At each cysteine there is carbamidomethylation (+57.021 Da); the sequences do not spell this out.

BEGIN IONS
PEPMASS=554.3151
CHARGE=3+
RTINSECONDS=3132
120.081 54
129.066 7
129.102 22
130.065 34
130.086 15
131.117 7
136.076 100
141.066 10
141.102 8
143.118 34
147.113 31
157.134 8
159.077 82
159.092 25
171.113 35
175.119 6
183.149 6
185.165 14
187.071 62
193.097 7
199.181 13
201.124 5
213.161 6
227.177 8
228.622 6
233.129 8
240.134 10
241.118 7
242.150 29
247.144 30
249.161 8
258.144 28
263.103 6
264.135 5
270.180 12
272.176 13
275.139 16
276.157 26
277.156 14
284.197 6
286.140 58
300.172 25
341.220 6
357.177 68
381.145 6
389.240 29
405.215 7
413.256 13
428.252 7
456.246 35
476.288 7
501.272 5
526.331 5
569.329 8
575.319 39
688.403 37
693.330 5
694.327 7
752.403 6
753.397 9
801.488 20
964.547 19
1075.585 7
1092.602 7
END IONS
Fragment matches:
147.113  y1
276.157  y2
389.240  y3
575.319  y4
688.403  y5
801.488  y6
964.547  y7
1092.602  y8
187.071  b2
286.140  b3
357.177  b4
456.246  b5
569.329  b6
129.102  y1-18
130.086  y1-17
1075.585  y8-17
159.077  a2
258.144  a3
428.252  a5
143.118  AV-28 internal
171.113  AV internal
185.165  VI-28 internal
199.181  LL-28 internal
213.161  VI internal
227.177  LL internal
242.150  IQ internal
249.161  YL-28 internal
270.180  VAV internal
272.176  LW-28 internal
277.156  YL internal
284.197  AVI internal
300.172  LW internal
341.220  VIQ internal
405.215  IQY internal
413.256  LLW internal
136.076  imm(Y)
159.092  imm(W)
Proposed peptides:
1. DAVAVIQYLLWLEK | very strong, 99%
Mods: none; Calculated monoisotopic mass: 1659.9236 Da; Error: -0.1 ppm; Order not shown by the fragments: D1-A2

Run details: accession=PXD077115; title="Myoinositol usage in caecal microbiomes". This one is from Gallus gallus. Recorded for this sample: material: enrichment culture cell pellet from caecal digesta; treatment: 13C-labelled myo-inositol, 1 mM; dose: 1 mM; time: 8 hour incubation; medium: anaerobic minimal medium, 39 °C. The peptides result from digestion with trypsin. Acquisition: HCD on Q Exactive HF.